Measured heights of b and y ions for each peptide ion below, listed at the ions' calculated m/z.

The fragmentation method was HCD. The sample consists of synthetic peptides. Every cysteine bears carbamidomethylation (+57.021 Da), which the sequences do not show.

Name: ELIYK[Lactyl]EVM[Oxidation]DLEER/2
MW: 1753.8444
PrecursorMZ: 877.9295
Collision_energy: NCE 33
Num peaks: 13
175.119 60 y1
243.134 100 b2
304.162 28 y2
356.218 20 b3
433.204 12 y3
546.288 23 y4
661.315 15 y5
808.351 9 y6
907.419 27 y7
1036.462 42 y8
1094.544 7 b8
1236.578 14 y9
1399.641 13 y10

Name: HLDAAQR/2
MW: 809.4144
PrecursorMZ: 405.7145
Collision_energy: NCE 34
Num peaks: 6
175.119 100 y1
251.150 46 b2
337.185 5 y6++
366.177 6 b3
374.215 5 y3
673.363 57 y6

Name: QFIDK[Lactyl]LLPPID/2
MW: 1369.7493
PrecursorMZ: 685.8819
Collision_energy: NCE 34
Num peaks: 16
134.045 1 y1
247.129 3 y2
276.134 3 b2
344.182 27 y3
352.684 1 b5++
389.218 5 b3
409.226 1 b6++
441.234 100 y4
465.768 1 b7++
504.245 5 b4
514.295 1 b8++
548.318 1 y9++
554.318 1 y5
704.361 9 b5
817.445 11 b6
930.529 6 b7

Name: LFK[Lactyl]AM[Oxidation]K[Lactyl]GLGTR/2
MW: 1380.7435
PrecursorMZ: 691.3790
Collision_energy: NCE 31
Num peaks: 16
175.119 64 y1
261.160 100 b2
276.167 36 y2
333.188 57 y3
425.726 2 y7++
446.272 1 y4
461.276 82 b3
503.294 54 y5
525.289 5 b8++
532.313 8 b4
561.303 44 y9++
703.410 25 y6
850.445 24 y7
921.482 87 y8
1121.598 21 y9
1207.639 1 b10

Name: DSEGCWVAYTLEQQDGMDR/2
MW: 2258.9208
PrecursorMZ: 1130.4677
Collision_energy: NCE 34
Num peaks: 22
175.119 40 y1
203.066 5 b2
290.146 5 y2
332.109 7 b3
389.130 9 b4
421.186 3 y3
478.208 82 y4
549.161 12 b5
593.235 12 y5
721.293 11 y6
735.240 10 b6
834.309 7 b7
849.352 26 y7
905.346 4 b8
978.395 29 y8
1068.409 2 b9
1091.479 32 y9
1192.526 67 y10
1355.590 66 y11
1426.627 100 y12
1525.695 36 y13
1711.774 15 y14

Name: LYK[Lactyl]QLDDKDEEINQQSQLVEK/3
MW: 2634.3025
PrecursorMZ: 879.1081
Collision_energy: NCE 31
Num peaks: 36
147.113 66 y1
276.155 94 y2
277.155 39 b2
303.168 7 b4++
375.224 39 y3
416.232 4 y7++
477.271 100 b3
488.308 40 y4
596.298 8 b9++
605.329 36 b4
616.366 19 y5
660.820 4 b10++
703.398 65 y6
718.413 10 b5
725.341 33 b11++
781.883 22 b12++
831.457 44 y7
901.942 2 y15++
902.934 2 b14++
959.516 28 y8
966.963 1 b15++
1015.997 16 y17++
1073.559 48 y9
1080.027 3 y18++
1180.085 15 y19++
1180.584 28 b19++
1186.643 15 y10
1191.589 2 b9
1261.616 2 y20++
1315.685 1 y11
1320.632 17 b10
1444.728 1 y12
1449.674 28 b11
1559.755 1 y13
1562.758 1 b12
1676.801 2 b13

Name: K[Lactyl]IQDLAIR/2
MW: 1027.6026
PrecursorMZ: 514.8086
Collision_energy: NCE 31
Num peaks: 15
175.119 36 y1
236.666 1 y4++
279.150 1 b4++
288.203 8 y2
294.179 1 y5++
314.207 21 b2
358.208 4 y6++
359.240 15 y3
442.266 4 b3
472.324 23 y4
557.293 6 b4
587.351 25 y5
715.410 100 y6
828.494 22 y7
854.498 1 b7

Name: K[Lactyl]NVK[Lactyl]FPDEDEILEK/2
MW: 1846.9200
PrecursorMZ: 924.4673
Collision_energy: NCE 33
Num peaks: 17
147.113 10 y1
276.155 6 y2
315.166 95 b2
389.239 15 y3
414.235 100 b3
502.324 13 y4
544.261 3 y9++
614.351 18 b4
631.366 14 y5
746.393 5 y6
761.419 11 b5
875.436 11 y7
990.463 5 y8
1087.515 91 y9
1234.584 49 y10
1434.700 19 y11
1533.768 7 y12

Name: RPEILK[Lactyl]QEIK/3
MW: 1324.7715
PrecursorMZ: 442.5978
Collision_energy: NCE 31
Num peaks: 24
147.113 51 y1
192.106 2 b3++
254.161 20 b2
259.153 5 y4++
260.197 21 y2
305.190 1 b5++
359.211 2 y5++
383.204 67 b3
389.239 11 y3
405.248 5 b6++
415.753 7 y6++
472.295 1 y7++
496.288 100 b4
517.298 28 y4
533.798 6 b8++
536.816 1 y8++
590.340 3 b9++
609.372 27 b5
717.414 61 y5
809.488 7 b6
830.498 19 y6
937.547 1 b7
943.582 1 y7
1066.589 3 b8

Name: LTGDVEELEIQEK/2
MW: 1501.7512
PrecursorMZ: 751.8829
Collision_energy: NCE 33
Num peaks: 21
147.113 10 y1
215.139 51 b2
276.155 15 y2
387.187 60 b4
404.214 37 y3
486.256 6 b5
517.298 52 y4
615.298 6 b6
616.306 2 y10++
646.341 38 y5
744.341 9 b7
759.425 48 y6
857.425 2 b8
888.467 59 y7
986.468 5 b9
1017.510 100 y8
1116.578 39 y9
1231.605 18 y10
1288.627 80 y11
1356.653 1 b12
1389.674 24 y12

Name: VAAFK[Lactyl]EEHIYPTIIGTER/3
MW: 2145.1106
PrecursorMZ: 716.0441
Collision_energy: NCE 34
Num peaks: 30
171.113 56 b2
175.119 23 y1
242.150 17 b3
288.161 2 y5++
304.162 2 y2
405.209 3 y3
443.753 8 y8++
462.231 29 y4
492.743 4 b8++
525.285 2 y9++
575.315 31 y5
650.356 5 y11++
688.399 14 y6
714.878 2 y12++
779.399 3 y13++
789.446 18 y7
879.457 18 y14++
886.499 100 y8
952.991 20 y15++
984.479 16 b8
986.507 3 b17++
988.510 33 y16++
1024.028 22 y17++
1049.563 76 y9
1097.563 11 b9
1162.647 29 y10
1260.626 6 b10
1299.706 15 y11
1428.748 9 y12
1557.791 6 y13

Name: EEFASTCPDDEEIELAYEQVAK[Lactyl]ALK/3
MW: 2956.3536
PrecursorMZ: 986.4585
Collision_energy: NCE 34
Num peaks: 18
147.113 61 y1
259.092 55 b2
260.197 24 y2
331.234 60 y3
406.161 26 b3
477.198 17 b4
531.350 71 y4
564.230 6 b5
602.387 64 y5
665.278 10 b6
701.456 47 y6
829.514 49 y7
958.557 73 y8
1121.620 100 y9
1192.657 69 y10
1305.741 25 y11
1434.784 22 y12
1547.868 5 y13

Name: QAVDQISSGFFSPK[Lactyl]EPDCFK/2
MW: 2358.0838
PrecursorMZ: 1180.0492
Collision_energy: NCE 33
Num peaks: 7
147.113 7 y1
200.103 14 b2
299.171 16 b3
414.198 11 b4
655.341 5 b6
1180.563 100 b11
1530.693 7 y12